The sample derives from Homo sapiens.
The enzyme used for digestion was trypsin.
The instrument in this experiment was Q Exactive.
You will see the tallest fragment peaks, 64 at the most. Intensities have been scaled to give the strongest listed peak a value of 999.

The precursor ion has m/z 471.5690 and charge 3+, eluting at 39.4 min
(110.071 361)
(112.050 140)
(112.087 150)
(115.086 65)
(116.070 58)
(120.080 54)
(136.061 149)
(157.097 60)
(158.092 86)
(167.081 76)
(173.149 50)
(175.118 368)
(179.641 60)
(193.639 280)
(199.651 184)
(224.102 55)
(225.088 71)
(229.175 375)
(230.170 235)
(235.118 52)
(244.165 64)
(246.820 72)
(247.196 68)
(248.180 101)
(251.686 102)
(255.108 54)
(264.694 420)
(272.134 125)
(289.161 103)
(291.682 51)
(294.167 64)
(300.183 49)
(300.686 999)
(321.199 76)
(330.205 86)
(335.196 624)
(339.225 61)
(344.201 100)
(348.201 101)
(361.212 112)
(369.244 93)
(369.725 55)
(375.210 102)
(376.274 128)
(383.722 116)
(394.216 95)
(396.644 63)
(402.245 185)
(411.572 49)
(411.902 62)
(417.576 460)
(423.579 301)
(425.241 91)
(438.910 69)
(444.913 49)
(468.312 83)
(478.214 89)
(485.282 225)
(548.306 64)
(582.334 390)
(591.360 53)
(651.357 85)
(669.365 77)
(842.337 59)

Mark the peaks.
175.12 = y1 +R, 289.16 = y2 +N, 402.25 = y3 +L, 193.64 = b1^2+ +[+229.1629]-R, 300.69 = b3^2+ +VD, 158.09 = y1-NH3, 272.13 = y2-NH3, 485.28 = y4-CH4SO, 582.33 = y5-CH4SO, 468.31 = b2-NH3, 291.68 = b3-H2O^2+, 335.20 = b4-H3PO4^2+, 383.72 = b5-H3PO4^2+, 438.91 = p-H3PO4^3+, 112.09 = imm R-NH3, 230.17 = cleaved tag

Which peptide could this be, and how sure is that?
[+229.1629]-RVDS[+79.9663]PM[+15.9949]LNR (secure)

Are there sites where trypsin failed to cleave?
1 skipped, after R1.

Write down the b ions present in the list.
b1 and b3.

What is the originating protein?
Serine/threonine-protein kinase BRSK2 (BRSK2, Q8IWQ3), residues 364 to 372.

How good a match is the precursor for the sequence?
Computed m/z 471.5688, giving +0.4 ppm error.